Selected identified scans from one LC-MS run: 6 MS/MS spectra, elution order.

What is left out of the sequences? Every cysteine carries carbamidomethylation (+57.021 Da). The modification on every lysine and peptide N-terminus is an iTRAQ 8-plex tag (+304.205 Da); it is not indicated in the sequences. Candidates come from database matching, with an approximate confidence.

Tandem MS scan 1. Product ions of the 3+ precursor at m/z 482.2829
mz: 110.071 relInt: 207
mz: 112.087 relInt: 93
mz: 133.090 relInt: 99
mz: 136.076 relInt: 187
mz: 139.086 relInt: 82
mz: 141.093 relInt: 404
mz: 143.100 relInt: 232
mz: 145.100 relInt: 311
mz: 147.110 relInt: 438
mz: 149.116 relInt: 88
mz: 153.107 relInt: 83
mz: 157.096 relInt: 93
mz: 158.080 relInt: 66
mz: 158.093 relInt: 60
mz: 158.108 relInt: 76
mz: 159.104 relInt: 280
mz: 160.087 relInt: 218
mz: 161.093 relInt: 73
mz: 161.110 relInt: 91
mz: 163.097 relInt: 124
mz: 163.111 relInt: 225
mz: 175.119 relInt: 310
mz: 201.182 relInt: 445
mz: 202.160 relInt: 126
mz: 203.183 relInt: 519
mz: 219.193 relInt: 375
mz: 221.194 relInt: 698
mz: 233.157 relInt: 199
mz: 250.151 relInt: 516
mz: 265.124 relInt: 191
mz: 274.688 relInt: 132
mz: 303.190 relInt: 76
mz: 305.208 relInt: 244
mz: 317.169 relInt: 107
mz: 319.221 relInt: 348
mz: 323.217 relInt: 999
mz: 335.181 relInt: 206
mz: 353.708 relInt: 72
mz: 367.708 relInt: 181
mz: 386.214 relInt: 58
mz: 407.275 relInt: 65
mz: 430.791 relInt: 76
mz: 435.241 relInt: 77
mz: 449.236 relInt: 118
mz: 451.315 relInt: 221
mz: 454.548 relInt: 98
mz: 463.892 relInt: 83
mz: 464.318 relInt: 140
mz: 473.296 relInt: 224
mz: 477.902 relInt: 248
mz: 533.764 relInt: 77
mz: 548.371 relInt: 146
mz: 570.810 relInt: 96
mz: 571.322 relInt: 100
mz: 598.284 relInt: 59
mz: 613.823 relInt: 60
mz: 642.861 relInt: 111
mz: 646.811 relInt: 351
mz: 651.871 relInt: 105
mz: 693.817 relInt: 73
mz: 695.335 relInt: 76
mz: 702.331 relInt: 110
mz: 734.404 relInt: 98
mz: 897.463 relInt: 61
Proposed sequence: RGSEYPK, probability 90%
Peaks accounted for: 112.09 is Imm-R-NH3, 136.08 is Imm-Y, 274.69 is y2++, 303.19 is b3++, 305.21 is cleaved tag, 367.71 is b4++, 449.24 is b5++, 451.32 is y1, 548.37 is y2, 734.40 is b4, 897.46 is b5

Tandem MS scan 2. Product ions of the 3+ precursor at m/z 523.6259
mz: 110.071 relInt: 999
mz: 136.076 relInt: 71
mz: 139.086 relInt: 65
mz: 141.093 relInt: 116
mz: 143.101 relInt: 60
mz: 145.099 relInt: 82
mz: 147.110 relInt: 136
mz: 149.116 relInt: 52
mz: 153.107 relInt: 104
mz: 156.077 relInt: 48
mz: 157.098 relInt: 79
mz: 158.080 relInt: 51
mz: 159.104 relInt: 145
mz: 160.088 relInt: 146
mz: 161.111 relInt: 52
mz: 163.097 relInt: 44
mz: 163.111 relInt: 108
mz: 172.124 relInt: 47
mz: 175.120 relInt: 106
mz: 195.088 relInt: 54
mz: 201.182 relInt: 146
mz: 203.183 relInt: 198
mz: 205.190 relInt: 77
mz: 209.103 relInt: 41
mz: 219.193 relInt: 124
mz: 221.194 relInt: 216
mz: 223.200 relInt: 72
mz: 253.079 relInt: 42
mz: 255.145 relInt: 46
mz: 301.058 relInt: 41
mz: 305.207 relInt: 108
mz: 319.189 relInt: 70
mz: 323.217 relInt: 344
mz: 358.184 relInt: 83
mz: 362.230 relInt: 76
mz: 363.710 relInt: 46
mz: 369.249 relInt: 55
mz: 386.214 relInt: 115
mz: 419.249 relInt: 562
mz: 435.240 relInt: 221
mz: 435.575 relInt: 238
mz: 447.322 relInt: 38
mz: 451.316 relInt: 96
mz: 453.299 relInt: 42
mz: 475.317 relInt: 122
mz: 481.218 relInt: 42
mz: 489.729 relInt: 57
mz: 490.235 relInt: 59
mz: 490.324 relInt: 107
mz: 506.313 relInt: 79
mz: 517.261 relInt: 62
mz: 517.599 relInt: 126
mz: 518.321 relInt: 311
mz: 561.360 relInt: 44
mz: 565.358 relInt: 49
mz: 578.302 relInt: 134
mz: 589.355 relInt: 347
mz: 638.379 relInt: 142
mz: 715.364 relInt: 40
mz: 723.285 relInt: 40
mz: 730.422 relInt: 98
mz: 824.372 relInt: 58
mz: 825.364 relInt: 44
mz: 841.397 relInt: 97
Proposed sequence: GIYHNDNK, probability 95%
Peaks accounted for: 110.07 is Imm-H, 136.08 is Imm-Y, 362.23 is b1, 447.32 is a2, 451.32 is y1, 475.32 is b2, 565.36 is y2, 638.38 is b3

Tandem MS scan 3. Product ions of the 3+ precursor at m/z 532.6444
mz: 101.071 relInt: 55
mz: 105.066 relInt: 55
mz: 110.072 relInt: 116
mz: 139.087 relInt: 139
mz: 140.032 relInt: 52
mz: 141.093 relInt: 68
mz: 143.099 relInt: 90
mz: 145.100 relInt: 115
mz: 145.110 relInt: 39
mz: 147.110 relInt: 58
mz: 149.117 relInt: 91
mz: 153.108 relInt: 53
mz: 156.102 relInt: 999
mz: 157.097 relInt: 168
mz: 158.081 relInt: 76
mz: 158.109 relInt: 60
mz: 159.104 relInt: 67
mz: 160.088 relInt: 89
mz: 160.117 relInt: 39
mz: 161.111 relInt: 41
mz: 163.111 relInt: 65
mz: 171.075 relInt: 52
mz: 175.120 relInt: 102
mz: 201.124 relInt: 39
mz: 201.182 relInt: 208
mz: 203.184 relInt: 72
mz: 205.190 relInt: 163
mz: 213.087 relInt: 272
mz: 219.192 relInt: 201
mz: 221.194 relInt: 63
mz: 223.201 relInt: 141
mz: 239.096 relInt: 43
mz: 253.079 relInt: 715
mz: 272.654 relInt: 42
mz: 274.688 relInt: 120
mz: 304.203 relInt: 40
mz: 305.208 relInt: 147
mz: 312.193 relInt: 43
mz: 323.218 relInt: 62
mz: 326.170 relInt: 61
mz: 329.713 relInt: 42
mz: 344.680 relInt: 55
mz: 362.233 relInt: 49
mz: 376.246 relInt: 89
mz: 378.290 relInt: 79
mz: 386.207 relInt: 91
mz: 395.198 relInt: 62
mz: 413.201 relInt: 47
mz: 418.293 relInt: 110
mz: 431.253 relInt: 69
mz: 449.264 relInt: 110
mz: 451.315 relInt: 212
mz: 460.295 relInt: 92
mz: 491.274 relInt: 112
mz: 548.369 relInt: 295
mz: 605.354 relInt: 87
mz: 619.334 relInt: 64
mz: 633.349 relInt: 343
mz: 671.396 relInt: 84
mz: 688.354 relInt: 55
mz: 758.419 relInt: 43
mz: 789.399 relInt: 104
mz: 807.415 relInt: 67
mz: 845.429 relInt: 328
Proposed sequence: ADQSTLQPK, probability 90%
Peaks accounted for: 101.07 is Imm-Q, 274.69 is y2++, 376.25 is b1, 451.32 is y1, 491.27 is b2, 548.37 is y2, 619.33 is b3, 688.35 is b4-H2O, 789.40 is b5-H2O, 807.42 is b5

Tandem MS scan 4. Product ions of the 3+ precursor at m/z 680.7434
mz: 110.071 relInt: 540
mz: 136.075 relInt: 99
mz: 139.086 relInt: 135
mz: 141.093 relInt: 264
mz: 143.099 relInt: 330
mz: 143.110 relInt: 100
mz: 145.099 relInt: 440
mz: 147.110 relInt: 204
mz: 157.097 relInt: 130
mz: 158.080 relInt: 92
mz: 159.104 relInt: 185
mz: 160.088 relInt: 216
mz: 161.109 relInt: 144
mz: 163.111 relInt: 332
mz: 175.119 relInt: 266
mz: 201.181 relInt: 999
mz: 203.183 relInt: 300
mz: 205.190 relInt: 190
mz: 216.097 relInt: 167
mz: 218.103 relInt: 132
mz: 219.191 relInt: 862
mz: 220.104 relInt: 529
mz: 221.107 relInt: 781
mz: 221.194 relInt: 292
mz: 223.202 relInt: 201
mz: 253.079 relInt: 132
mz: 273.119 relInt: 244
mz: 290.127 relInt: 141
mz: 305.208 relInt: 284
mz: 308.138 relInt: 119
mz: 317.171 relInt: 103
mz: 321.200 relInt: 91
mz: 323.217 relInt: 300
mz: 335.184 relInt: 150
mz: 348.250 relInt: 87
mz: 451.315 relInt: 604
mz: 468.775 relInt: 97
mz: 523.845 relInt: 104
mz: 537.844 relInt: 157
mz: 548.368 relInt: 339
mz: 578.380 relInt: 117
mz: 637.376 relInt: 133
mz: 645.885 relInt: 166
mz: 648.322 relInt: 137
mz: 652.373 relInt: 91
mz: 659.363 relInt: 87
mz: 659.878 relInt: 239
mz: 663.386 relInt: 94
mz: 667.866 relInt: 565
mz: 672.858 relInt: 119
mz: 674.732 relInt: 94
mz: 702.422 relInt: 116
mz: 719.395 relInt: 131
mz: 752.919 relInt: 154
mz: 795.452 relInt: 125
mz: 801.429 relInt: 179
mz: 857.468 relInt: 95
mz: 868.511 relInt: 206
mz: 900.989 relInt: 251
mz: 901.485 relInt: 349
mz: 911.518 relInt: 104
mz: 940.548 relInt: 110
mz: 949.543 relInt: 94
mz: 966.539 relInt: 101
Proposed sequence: TKVHSELADK, probability 90%
Peaks accounted for: 110.07 is Imm-H, 451.32 is y1, 537.84 is b4++, 637.38 is y3, 645.89 is b6++, 674.73 is precursor-H2O+++, 702.42 is b7++, 795.45 is b9++, 966.54 is y6

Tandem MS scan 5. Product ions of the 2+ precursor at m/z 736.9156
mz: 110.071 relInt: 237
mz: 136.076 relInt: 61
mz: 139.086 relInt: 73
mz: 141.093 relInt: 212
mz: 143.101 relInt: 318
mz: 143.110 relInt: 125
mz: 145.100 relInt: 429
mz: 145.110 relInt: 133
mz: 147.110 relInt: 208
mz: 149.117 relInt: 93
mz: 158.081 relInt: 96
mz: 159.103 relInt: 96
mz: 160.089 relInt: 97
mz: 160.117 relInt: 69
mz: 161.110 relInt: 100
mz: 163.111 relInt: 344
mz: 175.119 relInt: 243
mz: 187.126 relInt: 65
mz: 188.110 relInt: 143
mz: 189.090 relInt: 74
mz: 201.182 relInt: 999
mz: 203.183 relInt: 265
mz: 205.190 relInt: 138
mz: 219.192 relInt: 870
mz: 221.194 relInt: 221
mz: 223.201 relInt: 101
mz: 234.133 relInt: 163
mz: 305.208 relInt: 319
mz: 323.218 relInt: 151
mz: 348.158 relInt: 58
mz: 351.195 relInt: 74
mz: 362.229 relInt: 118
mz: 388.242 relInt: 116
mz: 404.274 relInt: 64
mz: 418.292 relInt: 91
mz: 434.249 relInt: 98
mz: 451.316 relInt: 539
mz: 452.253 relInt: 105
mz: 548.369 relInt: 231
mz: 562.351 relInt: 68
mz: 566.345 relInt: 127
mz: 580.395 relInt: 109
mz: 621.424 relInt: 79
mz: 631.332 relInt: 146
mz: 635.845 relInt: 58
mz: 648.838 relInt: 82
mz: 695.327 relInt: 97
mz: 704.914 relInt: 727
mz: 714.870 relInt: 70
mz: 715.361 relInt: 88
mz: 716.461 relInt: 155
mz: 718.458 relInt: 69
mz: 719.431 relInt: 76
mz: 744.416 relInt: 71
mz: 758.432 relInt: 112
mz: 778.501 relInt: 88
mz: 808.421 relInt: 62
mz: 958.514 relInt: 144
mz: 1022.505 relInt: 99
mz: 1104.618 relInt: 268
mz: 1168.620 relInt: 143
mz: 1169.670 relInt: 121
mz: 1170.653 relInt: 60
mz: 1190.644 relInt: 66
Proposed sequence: M(ox)QDLVDK, probability 90%
Peaks accounted for: 451.32 is y1, 452.25 is b1, 566.35 is y2, 631.33 is b3-CH4SO, 695.33 is b3, 704.91 is precursor-CH4SO++, 744.42 is b4-CH4SO, 778.50 is y4, 808.42 is b4, 958.51 is b6-CH4SO, 1022.51 is b6

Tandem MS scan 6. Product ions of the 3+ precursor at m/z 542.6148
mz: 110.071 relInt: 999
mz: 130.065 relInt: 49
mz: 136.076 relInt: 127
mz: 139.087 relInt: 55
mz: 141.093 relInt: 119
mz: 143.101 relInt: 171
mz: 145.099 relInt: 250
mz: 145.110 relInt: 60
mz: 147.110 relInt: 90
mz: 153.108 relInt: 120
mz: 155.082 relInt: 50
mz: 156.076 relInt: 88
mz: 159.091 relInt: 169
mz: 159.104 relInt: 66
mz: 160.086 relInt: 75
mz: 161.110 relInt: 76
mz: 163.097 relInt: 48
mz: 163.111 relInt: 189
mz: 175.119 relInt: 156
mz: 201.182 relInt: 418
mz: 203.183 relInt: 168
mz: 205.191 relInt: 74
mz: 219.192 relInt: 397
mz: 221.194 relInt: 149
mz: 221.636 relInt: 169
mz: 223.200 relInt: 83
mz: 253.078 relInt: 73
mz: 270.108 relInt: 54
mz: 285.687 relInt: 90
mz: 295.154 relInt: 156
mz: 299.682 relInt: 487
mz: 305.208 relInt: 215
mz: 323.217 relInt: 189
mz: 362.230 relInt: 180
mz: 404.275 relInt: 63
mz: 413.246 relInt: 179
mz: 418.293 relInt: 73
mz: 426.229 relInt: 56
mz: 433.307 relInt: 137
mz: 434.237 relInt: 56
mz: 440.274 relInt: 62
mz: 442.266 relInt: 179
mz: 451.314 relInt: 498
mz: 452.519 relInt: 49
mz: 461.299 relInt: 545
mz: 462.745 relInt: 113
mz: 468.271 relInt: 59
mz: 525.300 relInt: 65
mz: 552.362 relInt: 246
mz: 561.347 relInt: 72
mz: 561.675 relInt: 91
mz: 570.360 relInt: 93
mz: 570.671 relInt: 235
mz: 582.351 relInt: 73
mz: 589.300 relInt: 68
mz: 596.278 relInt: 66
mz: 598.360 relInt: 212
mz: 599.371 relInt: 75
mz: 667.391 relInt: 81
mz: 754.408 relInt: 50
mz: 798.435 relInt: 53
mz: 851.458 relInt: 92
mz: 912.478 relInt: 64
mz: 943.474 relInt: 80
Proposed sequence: HM(ox)WPGDMK, probability 98%
Peaks accounted for: 110.07 is Imm-H, 159.09 is Imm-W, 221.64 is b1++, 295.15 is b2++, 305.21 is cleaved tag, 426.23 is y5++, 442.27 is b1, 451.31 is y1, 525.30 is b2-CH4SO, 582.35 is y2, 589.30 is b2, 851.46 is y5

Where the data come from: Species: Penaeus vannamei. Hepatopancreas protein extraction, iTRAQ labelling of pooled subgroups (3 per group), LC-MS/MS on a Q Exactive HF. Conditions of this sample: material: hepatopancreas; treatment: white spot syndrome virus infection; time: 12 h post infection. The peptides come from proteins digested with trypsin. The instrument used was Q Exactive HF.